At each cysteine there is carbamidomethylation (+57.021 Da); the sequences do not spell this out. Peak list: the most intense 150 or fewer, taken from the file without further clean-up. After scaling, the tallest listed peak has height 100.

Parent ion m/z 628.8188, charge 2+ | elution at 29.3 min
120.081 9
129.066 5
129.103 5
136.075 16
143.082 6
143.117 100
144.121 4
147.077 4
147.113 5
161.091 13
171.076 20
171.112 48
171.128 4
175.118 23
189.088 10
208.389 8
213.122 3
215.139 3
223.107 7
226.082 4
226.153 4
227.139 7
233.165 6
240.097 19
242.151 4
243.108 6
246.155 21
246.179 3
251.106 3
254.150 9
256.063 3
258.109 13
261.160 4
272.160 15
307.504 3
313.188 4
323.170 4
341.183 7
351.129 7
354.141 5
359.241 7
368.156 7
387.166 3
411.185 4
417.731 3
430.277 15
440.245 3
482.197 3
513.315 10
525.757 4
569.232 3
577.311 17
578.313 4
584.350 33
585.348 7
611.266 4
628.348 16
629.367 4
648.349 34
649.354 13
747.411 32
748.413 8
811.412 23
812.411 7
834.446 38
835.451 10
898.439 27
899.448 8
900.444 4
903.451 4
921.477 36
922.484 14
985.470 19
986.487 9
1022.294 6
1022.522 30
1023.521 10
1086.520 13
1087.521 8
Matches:
#1 GITSSYAM[Oxidation]AIAR	99%
PTMs: oxidation on M8; Bond coverage: 10 of 11; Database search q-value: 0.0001; Order taken from the database: G1-I2
Peak identities: Y immonium at 136.075, a2 at 143.117, a2 13C at 144.121, internal TS-CO at 161.091, internal TS-H2O at 171.076, b2 at 171.112, y1 at 175.118, internal TS at 189.088, internal IT at 215.139, y2 at 246.155, b3-H2O at 254.150, b3 at 272.160, b4-H2O at 341.183, y3 at 359.241, y4 at 430.277, y5-CH4SO at 513.315, y5 at 577.311, y5 13C at 578.313, y6-CH4SO at 584.350, y6 at 648.349, y6 13C at 649.354, y7-CH4SO at 747.411, y7-CH4SO 13C at 748.413, y7 at 811.412, y7 13C at 812.411, y8-CH4SO at 834.446, y8-CH4SO 13C at 835.451, y8 at 898.439, y8 13C at 899.448, y8 13C2 at 900.444, y9-CH4SO at 921.477, y9-CH4SO 13C at 922.484, y9 at 985.470, y10-CH4SO at 1022.522, y10-CH4SO 13C at 1023.521, y10 at 1086.520, y10 13C at 1087.521

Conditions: Protease for the digest: trypsin. Acquisition: HCD on Q Exactive.